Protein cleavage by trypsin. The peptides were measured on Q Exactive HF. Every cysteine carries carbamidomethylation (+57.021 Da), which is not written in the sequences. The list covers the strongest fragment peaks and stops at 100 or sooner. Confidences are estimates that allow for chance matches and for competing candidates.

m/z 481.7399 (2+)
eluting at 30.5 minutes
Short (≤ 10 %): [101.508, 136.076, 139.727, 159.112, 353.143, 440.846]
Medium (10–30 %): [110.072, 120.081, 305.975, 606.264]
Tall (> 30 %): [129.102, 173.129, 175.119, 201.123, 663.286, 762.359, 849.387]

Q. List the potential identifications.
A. ISVGGNMER - 99%

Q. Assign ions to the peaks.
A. 173.129 a2, 175.119 y1, 201.123 b2, 606.264 y5, 663.286 y6, 762.359 y7, 849.387 y8

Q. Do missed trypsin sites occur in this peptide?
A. None.

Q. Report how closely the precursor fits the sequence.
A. Theoretical m/z 481.7398; mass error +0.1 ppm.

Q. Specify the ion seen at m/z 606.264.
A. The peak at m/z 606.264 comes from y5, that is, the last 5 residues (GNMER), charge 1+.